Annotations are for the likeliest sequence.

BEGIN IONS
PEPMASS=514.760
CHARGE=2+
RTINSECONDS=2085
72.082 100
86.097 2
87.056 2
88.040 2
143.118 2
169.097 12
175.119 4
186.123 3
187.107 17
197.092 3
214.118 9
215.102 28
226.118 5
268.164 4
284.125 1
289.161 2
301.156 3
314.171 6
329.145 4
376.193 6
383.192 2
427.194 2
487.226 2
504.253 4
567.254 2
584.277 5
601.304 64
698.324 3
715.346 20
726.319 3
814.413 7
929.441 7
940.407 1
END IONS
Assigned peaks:
175.12  y1
289.16  y2
376.19  y3
504.25  y4
601.30  y5
301.16  y5++
715.35  y6
814.41  y7
929.44  y8
215.10  b2
314.17  b3
487.23  y4-NH3
584.28  y5-NH3
698.32  y6-NH3
197.09  b2-H2O
187.11  a2
186.12  internal-VN-CO
214.12  internal-VN
226.12  internal-PQ
329.15  internal-DVN
427.19  internal-NPQS
72.08  Imm-V
87.06  Imm-N
88.04  Imm-D
Plausible peptides: {"VDVNPQSNR": 0.99}
Modifications: none
Chemical formula: C41H69N15O16
Calculated mass: 1027.5047 Da
Explained intensity: 91%
Backbone bonds with an ion: 8 of 8
Source protein: Aconitate hydratase, mitochondrial (aco2, Q6PEI6)
Protein's organism: Danio rerio
Order not fixed by the main ion series: none

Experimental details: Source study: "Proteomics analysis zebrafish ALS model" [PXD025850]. The sample was obtained from Danio rerio. Recorded for this sample: material: whole larvae; time: 6 days post fertilization. The peptides come from proteins digested with trypsin. The measurements were made on Q Exactive.